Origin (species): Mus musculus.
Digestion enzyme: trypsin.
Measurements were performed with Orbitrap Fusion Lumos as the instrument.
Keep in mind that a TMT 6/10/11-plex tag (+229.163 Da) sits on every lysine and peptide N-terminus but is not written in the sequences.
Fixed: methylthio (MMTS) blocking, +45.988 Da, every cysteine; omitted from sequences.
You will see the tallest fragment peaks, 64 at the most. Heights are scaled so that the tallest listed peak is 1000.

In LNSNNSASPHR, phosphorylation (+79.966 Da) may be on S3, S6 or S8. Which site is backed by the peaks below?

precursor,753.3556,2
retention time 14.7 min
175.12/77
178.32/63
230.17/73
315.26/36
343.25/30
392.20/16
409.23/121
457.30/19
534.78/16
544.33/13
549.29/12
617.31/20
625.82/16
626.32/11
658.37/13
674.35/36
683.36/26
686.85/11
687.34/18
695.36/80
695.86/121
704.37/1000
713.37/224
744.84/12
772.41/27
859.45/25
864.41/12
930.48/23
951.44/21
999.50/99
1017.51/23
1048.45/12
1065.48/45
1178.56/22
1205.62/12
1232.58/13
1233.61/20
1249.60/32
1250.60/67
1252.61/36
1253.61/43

LNSNNSAS(ph)PHR, modified at S8. Placement on S8 fits b6 at 859.45 and b7 at 930.48; placement on S6 does not. S8 accounts for b5 at 772.41, b6 at 859.45 and b7 at 930.48, which S3 cannot do.

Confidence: 0.99
Matched peaks:
* 175.12 = y1
* 230.17 = whole tag
* 315.26 = a1
* 343.25 = b1
* 392.20 = y3-17
* 409.23 = y3
* 457.30 = b2
* 544.33 = b3
* 549.29 = y5-98
* 617.31 = b10-98(2+)
* 658.37 = b4
* 704.37 = p-98(2+)
* 744.84 = p-17(2+)
* 772.41 = b5
* 859.45 = b6
* 864.41 = y8-98
* 930.48 = b7
* 951.44 = y9-98
* 999.50 = b8-98
* 1065.48 = y10-98
* 1233.61 = b10-98